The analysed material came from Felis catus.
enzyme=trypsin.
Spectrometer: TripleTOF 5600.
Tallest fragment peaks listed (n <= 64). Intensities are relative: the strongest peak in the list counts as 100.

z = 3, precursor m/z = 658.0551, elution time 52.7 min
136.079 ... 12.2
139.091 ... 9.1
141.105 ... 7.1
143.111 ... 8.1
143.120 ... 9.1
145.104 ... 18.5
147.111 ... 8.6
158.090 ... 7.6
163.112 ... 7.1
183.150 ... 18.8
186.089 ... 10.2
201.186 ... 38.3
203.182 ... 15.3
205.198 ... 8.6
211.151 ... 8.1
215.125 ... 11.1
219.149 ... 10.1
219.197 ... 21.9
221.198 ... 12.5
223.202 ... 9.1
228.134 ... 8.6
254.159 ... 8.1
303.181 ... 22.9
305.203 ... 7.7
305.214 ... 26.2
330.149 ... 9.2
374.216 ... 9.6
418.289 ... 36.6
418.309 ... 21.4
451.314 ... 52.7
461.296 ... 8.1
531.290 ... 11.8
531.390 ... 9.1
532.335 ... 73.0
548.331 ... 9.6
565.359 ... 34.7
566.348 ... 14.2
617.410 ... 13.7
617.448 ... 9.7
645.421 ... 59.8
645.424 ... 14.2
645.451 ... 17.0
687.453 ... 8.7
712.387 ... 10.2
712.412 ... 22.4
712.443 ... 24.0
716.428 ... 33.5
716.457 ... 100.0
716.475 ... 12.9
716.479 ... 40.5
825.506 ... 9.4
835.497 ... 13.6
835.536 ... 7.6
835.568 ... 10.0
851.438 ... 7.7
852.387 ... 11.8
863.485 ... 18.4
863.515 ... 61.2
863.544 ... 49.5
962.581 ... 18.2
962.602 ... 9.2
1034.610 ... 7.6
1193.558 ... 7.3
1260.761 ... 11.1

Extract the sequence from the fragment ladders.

A neutral mass of 1971.143 Da follows from the precursor at m/z 658.0551 with charge 3+.

y series from the C-terminal end, starting value H2O + H+ (19.018):
y1 451.314: +432.296 = K(+304.21)
y2 565.359: +114.045 = N
y3 712.443: +147.084 = F
Remaining mass between the last y ion and MH+: 1259.71 = a stretch of undetermined residues

b series | from N-terminus | start H+ (1.007):
b1 418.289: +417.282 = L/I with the terminal +304.21
b2 532.335: +114.046 = N
b3 645.424: +113.089 = L/I
b4 716.457: +71.033 = A
b5 863.515: +147.058 = F
b6 962.602: +99.087 = V
b(n) 1260.761: +298.159 = a stretch of undetermined residues
Delta (MH+ - H2O - last b): 693.38 = a stretch of undetermined residues

These steps get as far as [+304.2054]-LNLAFV[gap 298.159]FNK[+304.2054], leaving the gaps open. Any L could be I.

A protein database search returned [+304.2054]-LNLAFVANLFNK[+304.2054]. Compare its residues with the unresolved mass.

298.159 = ANL (calculated 298.164)
The peptide's calculated mass is 1971.177 Da.

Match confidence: 90%
Matched peaks: 716.457 = b4; 532.335 = b2; 863.515 = b5; 451.314 = y1; 418.289 = b1; 565.359 = y2; 712.443 = y3; 712.412 = y10-NH3++; 645.424 = b3; 1260.761 = b9; 548.331 = y2-NH3; 825.506 = y4; 962.602 = b6; 835.536 = a5